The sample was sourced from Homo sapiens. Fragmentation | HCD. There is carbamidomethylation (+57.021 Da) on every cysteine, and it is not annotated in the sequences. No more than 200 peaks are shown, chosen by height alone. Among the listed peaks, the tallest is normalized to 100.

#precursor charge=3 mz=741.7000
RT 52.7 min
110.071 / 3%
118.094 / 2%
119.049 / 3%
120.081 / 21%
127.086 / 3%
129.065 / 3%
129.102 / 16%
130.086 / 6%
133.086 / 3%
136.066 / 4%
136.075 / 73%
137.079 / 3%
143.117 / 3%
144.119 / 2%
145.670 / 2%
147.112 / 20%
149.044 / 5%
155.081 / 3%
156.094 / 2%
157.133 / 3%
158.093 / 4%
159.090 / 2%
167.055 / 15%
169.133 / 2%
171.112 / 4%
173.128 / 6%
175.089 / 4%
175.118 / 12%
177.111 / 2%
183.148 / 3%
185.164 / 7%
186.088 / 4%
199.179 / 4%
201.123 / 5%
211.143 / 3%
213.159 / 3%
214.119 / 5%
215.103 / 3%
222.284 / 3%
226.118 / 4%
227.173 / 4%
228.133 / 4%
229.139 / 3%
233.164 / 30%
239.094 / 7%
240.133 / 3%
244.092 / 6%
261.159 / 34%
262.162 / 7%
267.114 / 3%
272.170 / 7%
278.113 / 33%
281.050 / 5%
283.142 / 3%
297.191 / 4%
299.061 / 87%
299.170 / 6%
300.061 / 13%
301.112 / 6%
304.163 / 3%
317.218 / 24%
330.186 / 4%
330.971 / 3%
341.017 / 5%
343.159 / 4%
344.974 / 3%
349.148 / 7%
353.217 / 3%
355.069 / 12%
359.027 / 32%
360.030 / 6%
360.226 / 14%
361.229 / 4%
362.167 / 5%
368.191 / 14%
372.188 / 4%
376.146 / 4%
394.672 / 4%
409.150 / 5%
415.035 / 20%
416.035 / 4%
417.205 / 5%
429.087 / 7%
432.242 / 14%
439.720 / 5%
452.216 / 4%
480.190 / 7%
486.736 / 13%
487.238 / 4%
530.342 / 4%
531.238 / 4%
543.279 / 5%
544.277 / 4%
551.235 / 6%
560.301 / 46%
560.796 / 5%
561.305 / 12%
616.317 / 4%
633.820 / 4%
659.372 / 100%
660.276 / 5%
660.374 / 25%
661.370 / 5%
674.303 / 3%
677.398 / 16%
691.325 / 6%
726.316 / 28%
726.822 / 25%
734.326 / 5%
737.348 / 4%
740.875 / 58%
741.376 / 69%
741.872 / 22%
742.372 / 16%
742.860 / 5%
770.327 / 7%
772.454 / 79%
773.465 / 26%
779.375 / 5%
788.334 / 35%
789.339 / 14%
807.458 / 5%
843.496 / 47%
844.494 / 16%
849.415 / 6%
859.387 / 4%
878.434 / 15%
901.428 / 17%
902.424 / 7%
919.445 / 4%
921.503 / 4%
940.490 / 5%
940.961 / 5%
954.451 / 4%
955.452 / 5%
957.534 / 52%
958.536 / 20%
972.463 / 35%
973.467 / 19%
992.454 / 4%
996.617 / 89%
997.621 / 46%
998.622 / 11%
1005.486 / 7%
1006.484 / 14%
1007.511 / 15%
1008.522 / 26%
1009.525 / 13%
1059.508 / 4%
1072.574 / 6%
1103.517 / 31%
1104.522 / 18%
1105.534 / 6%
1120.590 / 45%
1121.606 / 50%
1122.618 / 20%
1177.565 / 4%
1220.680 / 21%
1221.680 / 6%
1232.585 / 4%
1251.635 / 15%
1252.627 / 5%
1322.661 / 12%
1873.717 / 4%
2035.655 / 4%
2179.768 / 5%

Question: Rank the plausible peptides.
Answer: LGGSSEEQIAMYNALVQDGIK (almost certain)

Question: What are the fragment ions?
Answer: 659.372 y6+; 772.454 y7+; 136.075 Imm-Y; 957.534 y9+; 843.496 y8+; 560.301 y5+; 1120.590 y10+; 788.334 b8+; 972.463 b10+; 278.113 internal YN; 1103.517 b11+; 660.374 y6+ isotope; 317.218 y3+; 147.112 y1+; 958.536 y9+ isotope; 973.467 b10+ isotope; 1104.522 b11+ isotope; 901.428 b9+; 129.102 y1-H2O+; 844.494 y8+ isotope; 1251.635 y11+; 432.242 y4+; 789.339 b8+ isotope; 561.305 y5+ isotope; 1322.661 y12+; 480.190 internal AMYN; 902.424 b9+ isotope; 349.148 internal YNA; 185.164 internal LV-CO; 770.327 b8-H2O+; 244.092 internal QD; 299.170 internal NAL; 130.086 y1-NH3+; 301.112 internal QDG; 1105.534 b11+ 2nd isotope; 560.796 y10++; 409.150 internal MYN; 543.279 y5-NH3+; 940.490 y9-NH3+; 660.276 b7+; 955.452 b10-NH3+; 954.451 b10-H2O+; 171.112 b2+; 228.133 b3+; 531.238 b6+; 330.186 y6++; 158.093 internal NA-CO; 343.159 internal VQD; 186.088 internal NA; 213.159 internal LV; 143.117 a2+; 137.079 Imm-Y isotope

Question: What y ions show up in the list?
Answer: y1, y3, y4, y5, y6, y7, y8, y9, y10, y11 and y12.

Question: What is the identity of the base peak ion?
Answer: Identity of m/z 659.372: y6+ - the last 6 residues (VQDGIK), charge 1+.

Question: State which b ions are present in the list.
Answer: b2, b3, b6, b7, b8, b9, b10 and b11.